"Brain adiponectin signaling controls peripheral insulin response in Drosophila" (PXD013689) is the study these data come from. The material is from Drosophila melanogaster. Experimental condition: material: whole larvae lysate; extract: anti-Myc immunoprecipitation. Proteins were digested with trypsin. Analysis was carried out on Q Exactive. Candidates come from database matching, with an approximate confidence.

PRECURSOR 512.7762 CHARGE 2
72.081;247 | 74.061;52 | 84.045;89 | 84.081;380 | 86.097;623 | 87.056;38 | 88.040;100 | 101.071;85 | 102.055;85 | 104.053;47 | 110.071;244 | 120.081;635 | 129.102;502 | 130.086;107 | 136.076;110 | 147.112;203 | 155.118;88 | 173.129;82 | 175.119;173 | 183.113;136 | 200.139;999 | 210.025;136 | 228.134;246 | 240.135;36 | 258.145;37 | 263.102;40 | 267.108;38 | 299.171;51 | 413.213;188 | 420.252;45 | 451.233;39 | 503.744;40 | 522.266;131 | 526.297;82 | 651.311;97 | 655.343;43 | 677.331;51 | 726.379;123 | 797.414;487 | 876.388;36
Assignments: 147.11 [y1 +K], 413.21 [y3 +HE], 526.30 [y4 +I], 655.34 [y5 +E], 726.38 [y6 +A], 797.41 [y7 +A], 228.13 [b2 +NI], 299.17 [b3 +A], 129.10 [y1-H2O], 130.09 [y1-NH3], 258.15 [y2-H2O], 87.06 [a1], 200.14 [a2], 267.11 [int HE], 84.05 [E-H2O immonium], 84.08 [K-NH3 immonium], 86.10 [L/I immonium], 102.06 [E immonium], 110.07 [H immonium]
Match: NIAAEIHEK [99%]
PTMs: none; Calculated monoisotopic mass: 1023.5349 Da; Share of listed intensity explained: 66%; Cleavages seen: 6 of 8; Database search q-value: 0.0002; From protein: Eukaryotic translation initiation factor 5 (eIF5, Q9VXK6); Residues: 389-397; Neutral mass: 1023.538 Da; Order not shown by the fragments: N1-I2, H7-E8